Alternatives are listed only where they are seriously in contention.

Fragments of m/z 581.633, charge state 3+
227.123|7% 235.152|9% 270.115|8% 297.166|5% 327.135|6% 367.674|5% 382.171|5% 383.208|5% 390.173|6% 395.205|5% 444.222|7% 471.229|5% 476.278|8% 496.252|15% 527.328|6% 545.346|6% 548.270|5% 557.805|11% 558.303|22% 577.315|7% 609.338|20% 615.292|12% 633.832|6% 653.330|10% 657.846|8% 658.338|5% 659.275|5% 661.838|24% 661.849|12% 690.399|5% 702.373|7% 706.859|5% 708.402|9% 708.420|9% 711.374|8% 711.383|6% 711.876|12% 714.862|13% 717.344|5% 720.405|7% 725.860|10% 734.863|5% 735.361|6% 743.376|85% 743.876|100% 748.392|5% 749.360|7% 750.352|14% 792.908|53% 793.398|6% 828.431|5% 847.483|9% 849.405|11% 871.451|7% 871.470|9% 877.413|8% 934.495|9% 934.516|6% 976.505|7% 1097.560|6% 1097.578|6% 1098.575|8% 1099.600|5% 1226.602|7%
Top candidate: SAVGNAESRYVLTGRY - 0.99
Mods: none
Chemical formula: C75H119N23O25
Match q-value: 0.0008
Precursor neutral mass: 1741.877 Da
Cleavage: one end was not made by the enzyme
Residues the ladder does not order: A6-E7, S8-R9, G14-Y16
Assignments:
- y3, 395.21
- AESR internal, 444.22
- y4, 496.25
- y9(2+), 557.81
- y5, 609.34
- y11(2+), 657.85
- y6-18, 690.40
- y6, 708.40
- y12(2+), 714.86
- y13-17(2+), 734.86
- y13-17(2+) iso1, 735.36
- y13(2+), 743.38
- y13(2+) iso1, 743.88
- y14(2+), 792.91
- y15(2+), 828.43
- y7, 871.47
- y9-17, 1097.58
- y9-17 iso1, 1098.58

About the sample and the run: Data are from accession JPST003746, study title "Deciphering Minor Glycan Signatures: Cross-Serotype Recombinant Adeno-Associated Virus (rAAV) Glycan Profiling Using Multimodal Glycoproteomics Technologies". Sample conditions: organism: adeno-associated virus (recombinant vector); strain: AAV serotype 5; material: purified recombinant AAV vector preparation. enzyme=Asp-N. The spectra were recorded on timsTOF fleX MALDI-2.